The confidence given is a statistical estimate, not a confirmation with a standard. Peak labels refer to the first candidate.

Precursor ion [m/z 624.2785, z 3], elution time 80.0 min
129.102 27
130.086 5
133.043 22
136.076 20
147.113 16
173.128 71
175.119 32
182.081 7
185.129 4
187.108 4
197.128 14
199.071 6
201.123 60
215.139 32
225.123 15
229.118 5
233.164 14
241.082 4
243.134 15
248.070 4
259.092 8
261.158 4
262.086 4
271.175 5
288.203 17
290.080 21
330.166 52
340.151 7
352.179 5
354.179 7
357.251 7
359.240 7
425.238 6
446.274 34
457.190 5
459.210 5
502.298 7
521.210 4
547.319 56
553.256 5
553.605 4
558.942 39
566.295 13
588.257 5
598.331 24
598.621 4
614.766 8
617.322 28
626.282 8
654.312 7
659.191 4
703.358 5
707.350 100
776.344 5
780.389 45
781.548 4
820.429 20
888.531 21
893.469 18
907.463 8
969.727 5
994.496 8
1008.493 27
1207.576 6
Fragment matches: 133.04 = imm C(cam) | 173.13 = a2 | 175.12 = y1 | 185.13 = internal AL | 201.12 = b2 | 215.14 = internal LE-28 | 225.12 = internal LE-18 | 241.08 = internal EE-18 | 243.13 = internal LE | 259.09 = internal EE | 262.09 = internal C[+57.0215]T | 271.18 = y2-17 | 288.20 = y2 | 290.08 = internal EC[+57.0215] | 330.17 = b3 | 354.18 = y6(2+) | 359.24 = y3 | 446.27 = y4 | 459.21 = b4 | 547.32 = y5 | 588.26 = b5 | 707.35 = y6 | 820.43 = y7 | 907.46 = y8 | 994.50 = y9
Match: SLEEEC[+57.0215]ESSLC[+57.0215]TSALR
Confidence: 0.99
Theoretical neutral mass: 1869.8084 Da | Matched intensity: 58% | Bonds covered: 13 of 15 | Organism: Homo sapiens | Residues whose order the peaks leave open: S1-L2, C6-E7

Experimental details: Sampled organism(s): Homo sapiens. Peptides were produced with trypsin as the protease. Note that fragmentation was by HCD.